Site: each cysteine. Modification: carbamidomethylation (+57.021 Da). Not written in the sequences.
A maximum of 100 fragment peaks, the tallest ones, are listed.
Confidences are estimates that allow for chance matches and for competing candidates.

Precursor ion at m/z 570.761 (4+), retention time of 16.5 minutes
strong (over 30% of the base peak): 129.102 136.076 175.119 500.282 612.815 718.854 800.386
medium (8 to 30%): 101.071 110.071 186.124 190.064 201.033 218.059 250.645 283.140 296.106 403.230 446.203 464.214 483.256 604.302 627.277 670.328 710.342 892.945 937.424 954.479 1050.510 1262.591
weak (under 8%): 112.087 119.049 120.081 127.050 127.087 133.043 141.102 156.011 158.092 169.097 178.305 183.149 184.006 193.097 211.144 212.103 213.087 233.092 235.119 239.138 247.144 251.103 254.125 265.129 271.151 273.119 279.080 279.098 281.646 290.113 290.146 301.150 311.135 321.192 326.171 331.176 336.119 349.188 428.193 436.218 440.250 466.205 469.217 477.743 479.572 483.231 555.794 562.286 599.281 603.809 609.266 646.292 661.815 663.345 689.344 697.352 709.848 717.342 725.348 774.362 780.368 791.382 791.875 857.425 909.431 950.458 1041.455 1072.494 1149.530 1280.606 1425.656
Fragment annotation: imm H (110.071), imm R-NH3 (112.087), imm C(cam) (133.043), imm Y (136.076), y_1-NH3 (158.092), y_1 (175.119), int PL-CO (183.149), int GK (186.124), a_2 (190.064), int PL (211.144), int PD (213.087), b_2 (218.059), int PH (235.119), y_4^2+ (250.645), int YD-CO (251.103), int NR (271.151), y_2-NH3 (273.119), int YD (279.098), y_2 (290.146), int DGK (301.150), int PLD (326.171), int YDG (336.119), int GKY (349.188), y_3 (403.230), int YDGK (464.214), y_8^2+ (477.743), y_12^3+ (479.572), int PDNR (483.231), y_4-NH3 (483.256), y_4 (500.282), y_9^2+ (555.794), y_10-H2O^2+ (603.809), y_10-NH3^2+ (604.302), y_10^2+ (612.815), y_11-NH3^2+ (661.815), y_5 (663.345), y_11^2+ (670.328), y_12-H2O^2+ (709.848), y_12-NH3^2+ (710.342), int PDNRPH (717.342), y_12^2+ (718.854), y_13-H2O^2+ (791.382), y_13-NH3^2+ (791.875), y_13^2+ (800.386), y_7 (857.425), y_15^2+ (892.945), y_16^2+ (950.458), y_8 (954.479)
Peptide call: GCYDGKYPDNRPHGYPLDR
Match probability: 0.99
Mods: only the fixed ones
Monoisotopic mass: 2279.0178 Da
Bond coverage: 15 of 18
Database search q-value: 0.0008
Protein: Tyrosinase copper-binding domain-containing protein (O3P69_015363, A0AAW0T582)
Taxon: Scylla paramamosain
Neutral mass: 2279.015 Da

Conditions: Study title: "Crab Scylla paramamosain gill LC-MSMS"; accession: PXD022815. The analysed material came from Scylla paramamosain. The enzyme used for digestion was trypsin. Data were collected with HCD fragmentation on Orbitrap Fusion Lumos.